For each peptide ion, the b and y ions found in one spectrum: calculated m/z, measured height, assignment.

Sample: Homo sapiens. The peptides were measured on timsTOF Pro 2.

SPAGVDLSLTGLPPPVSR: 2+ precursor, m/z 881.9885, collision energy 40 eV
mz:313.151 ab:78 "b4"
mz:458.272 ab:60 "y4"
mz:527.246 ab:66 "b6"
mz:555.325 ab:70 "y5"
mz:652.378 ab:100 "y6"
mz:727.362 ab:54 "b8"
mz:765.462 ab:56 "y7"
mz:822.483 ab:89 "y8"
mz:840.446 ab:32 "b9"
mz:923.531 ab:61 "y9"
mz:941.494 ab:33 "b10"
mz:1111.599 ab:49 "b12"
mz:1123.647 ab:35 "y11"
mz:1351.758 ab:39 "y13"
mz:1450.826 ab:43 "y14"

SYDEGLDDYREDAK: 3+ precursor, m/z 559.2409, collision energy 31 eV
mz:218.150 ab:54 "y2"
mz:251.103 ab:100 "b2"
mz:366.130 ab:45 "b3"
mz:391.196 ab:40 "y6²⁺"
mz:462.219 ab:23 "y4"
mz:506.223 ab:35 "y8²⁺"
mz:562.765 ab:40 "y9²⁺"
mz:591.275 ab:84 "y10²⁺"
mz:618.321 ab:33 "y5"
mz:655.797 ab:38 "y11²⁺"
mz:713.310 ab:90 "y12²⁺"
mz:781.384 ab:54 "y6"
mz:794.842 ab:30 "y13²⁺"
mz:896.411 ab:42 "y7"
mz:1011.438 ab:28 "y8"
mz:1124.522 ab:27 "y9"
mz:1181.543 ab:33 "y10"

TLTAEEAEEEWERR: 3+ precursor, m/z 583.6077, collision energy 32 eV
mz:215.139 ab:5 "b2"
mz:331.220 ab:26 "y2"
mz:388.196 ab:22 "y5²⁺"
mz:452.717 ab:35 "y6²⁺"
mz:552.757 ab:24 "y8²⁺"
mz:617.278 ab:34 "y9²⁺"
mz:646.342 ab:34 "y4"
mz:681.800 ab:29 "y10²⁺"
mz:717.318 ab:34 "y11²⁺"
mz:767.842 ab:100 "y12²⁺"
mz:775.385 ab:11 "y5"
mz:824.384 ab:22 "y13²⁺"
mz:904.427 ab:27 "y6"

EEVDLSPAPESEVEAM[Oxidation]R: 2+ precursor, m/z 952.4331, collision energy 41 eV
mz:358.161 ab:74 "b3"
mz:473.188 ab:100 "b4"
mz:522.234 ab:48 "y4"
mz:586.272 ab:54 "b5"
mz:673.304 ab:81 "b6"
mz:770.357 ab:31 "b7"
mz:837.377 ab:21 "y7"
mz:841.394 ab:84 "b8"
mz:1063.472 ab:54 "y9"
mz:1067.489 ab:86 "b10"
mz:1134.510 ab:49 "y10"
mz:1231.562 ab:52 "y11"
mz:1318.594 ab:72 "y12"
mz:1431.678 ab:50 "y13"